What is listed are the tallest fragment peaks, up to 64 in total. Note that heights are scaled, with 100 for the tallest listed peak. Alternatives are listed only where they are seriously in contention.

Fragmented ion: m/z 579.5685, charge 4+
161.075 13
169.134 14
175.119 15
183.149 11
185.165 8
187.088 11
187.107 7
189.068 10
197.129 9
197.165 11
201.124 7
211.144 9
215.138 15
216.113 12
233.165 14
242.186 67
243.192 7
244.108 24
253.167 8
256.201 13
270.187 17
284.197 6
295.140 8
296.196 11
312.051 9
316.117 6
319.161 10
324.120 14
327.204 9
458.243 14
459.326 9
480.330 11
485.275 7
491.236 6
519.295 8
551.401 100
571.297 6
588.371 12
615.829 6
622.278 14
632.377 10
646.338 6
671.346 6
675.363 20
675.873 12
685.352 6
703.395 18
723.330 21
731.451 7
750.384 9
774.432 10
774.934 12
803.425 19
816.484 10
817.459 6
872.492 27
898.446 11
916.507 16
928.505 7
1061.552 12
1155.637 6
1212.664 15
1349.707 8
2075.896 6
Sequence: (+57.02)-LVGMNPVVVHGGGPQIDEALKK [moderate]
Observed mass: 2314.245 Da
Fragment annotation: 242.186 a2; 296.196 internal-PVV; 327.204 b3; 458.243 b4; 459.326 y4; 588.371 y5; 675.363 y13²⁺; 703.395 y6; 774.432 y15²⁺; 774.934 y15²⁺ 13C; 816.484 y7; 872.492 y17²⁺; 1155.637 y11; 1212.664 y12; 1349.707 y13

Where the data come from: Sample from Cupriavidus metallidurans CH34. Sample details: medium: Tris-buffered mineral salt medium with sodium gluconate. Digestion of the proteins employed trypsin. Acquisition details: instrument Orbitrap Exploris 480, fragmentation HCD.